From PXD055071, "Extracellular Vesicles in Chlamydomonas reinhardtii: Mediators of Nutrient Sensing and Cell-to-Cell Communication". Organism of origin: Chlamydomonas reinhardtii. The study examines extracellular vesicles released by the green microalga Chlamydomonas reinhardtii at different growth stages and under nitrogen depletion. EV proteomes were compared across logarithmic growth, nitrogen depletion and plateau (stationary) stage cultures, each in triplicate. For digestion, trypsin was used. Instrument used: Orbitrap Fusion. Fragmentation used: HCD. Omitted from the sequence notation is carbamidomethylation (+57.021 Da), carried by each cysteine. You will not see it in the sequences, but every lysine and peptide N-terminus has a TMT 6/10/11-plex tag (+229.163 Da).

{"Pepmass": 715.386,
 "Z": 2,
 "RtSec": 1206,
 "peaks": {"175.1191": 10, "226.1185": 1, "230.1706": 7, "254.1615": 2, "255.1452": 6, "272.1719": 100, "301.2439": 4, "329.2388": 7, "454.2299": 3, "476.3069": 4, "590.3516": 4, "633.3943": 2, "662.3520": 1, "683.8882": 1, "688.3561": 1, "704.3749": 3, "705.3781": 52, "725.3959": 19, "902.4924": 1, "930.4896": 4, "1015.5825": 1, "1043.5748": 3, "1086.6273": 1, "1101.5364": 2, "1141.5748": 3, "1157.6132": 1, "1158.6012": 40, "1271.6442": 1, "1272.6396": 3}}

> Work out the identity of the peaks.
ion	m/z
y1	175.1191
internal PQ	226.1185
tag ion	230.1706
y2-H2O	254.1615
y2-NH3	255.1452
y2	272.1719
a1	301.2439
b1	329.2388
internal DPQI	454.2299
b2	476.3069
b3	590.3516
b4-NH3	688.3561
b4	705.3781
y6	725.3959
a6	902.4924
b6	930.4896
a7	1015.5825
b7	1043.5748
y9	1101.5364
b8-NH3	1141.5748
b8	1158.6012

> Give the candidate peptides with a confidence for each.
VFNDPQIDPR (99%)